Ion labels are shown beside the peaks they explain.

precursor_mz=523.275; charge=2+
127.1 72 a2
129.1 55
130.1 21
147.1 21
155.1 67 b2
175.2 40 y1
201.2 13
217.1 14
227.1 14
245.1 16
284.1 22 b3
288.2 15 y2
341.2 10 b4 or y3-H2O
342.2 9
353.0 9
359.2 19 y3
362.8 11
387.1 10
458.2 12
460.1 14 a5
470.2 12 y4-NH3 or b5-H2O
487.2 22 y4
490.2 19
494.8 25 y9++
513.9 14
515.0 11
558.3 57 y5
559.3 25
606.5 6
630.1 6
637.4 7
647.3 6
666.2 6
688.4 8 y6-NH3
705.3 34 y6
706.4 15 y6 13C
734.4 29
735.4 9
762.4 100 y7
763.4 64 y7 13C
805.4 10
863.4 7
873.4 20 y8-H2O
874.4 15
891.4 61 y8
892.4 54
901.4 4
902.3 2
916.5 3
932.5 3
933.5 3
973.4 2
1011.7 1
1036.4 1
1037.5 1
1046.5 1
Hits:
1. GPEGFAQAIR | 0.99
Modifications: none; Theoretical neutral mass: 1044.5352 Da; Bond coverage: 9 of 9; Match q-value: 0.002; Source protein: Pyruvate carboxylase (LOC108715122, A0A1L8GCZ4); Taxon: Xenopus laevis; Measured neutral mass: 1044.535 Da

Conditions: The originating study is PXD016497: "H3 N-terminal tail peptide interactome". Sample: Xenopus laevis. Conditions of this sample: material: egg extract; extract: biotinylated H3.3 N-terminal tail peptide pull-down, streptavidin beads. The proteins were cleaved with trypsin. The peptide ions were fragmented by HCD; the mass spectrometer was Orbitrap Fusion. Fragments were measured at unit resolution, so match them within 0.5 m/z.